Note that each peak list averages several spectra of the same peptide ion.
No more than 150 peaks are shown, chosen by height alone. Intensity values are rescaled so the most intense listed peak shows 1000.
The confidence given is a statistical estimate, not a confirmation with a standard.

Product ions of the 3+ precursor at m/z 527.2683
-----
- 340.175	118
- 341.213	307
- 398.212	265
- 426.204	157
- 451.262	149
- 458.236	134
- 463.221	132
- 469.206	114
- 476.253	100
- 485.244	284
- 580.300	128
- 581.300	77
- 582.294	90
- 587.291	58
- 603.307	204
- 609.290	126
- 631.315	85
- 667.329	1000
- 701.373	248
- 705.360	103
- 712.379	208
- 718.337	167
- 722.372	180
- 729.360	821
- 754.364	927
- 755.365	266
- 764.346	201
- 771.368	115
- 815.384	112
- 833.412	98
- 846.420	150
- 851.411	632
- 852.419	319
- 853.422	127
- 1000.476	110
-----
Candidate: FLHSPFPSSEIYR - 0.99
Mods: none
Calculated mass: 1578.7831 Da
Intensity explained: 67%
Residues whose order the peaks leave open: F1-H3, I11-R13
Ions assigned:
ion	m/z
b_3	398.212
y_3	451.262
int HSPF	469.206
b_4	485.244
y_4	580.300
y_4 13C	581.300
b_5	582.294
y_5	667.329
a_6	701.373
b_6	729.360
y_6	754.364
y_6 13C	755.365
y_7	851.411
y_7 13C	852.419
y_7 13C2	853.422
b_9	1000.476

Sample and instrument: The sample was sourced from Zea mays. Fragmentation | CID.